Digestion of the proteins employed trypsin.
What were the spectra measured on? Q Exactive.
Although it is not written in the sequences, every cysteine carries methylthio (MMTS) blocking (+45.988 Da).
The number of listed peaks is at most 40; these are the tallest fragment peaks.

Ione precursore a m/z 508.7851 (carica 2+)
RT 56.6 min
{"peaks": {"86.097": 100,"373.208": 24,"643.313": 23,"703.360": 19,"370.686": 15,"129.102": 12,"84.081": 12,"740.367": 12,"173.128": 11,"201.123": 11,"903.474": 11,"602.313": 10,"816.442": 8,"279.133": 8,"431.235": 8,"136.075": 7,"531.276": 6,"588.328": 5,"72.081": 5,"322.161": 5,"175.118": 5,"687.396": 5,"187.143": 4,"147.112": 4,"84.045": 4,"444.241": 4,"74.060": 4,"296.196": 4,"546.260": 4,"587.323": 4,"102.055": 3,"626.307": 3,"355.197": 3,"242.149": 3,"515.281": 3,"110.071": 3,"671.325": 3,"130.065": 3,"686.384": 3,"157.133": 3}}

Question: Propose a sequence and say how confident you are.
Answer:
* ISITASAPEK: 0.99

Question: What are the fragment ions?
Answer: 147.112 is y1 +K | 373.208 is y3 +PE | 444.241 is y4 +A | 531.276 is y5 +S | 602.313 is y6 +A | 703.360 is y7 +T | 816.442 is y8 +I | 903.474 is y9 +S | 201.123 is b2 +IS | 129.102 is y1-H2O | 355.197 is y3-H2O | 296.196 is b3-H2O | 173.128 is a2 | 74.060 is imm T | 84.045 is imm E-H2O | 84.081 is imm K-NH3 | 86.097 is imm L/I | 102.055 is imm E

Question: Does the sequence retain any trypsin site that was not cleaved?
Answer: Zero.

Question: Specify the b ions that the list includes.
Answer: b2.

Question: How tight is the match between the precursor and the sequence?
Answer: theoretical_mz=508.7848; error=+0.7 ppm.

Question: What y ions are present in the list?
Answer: y1, y3, y4, y5, y6, y7, y8 and y9.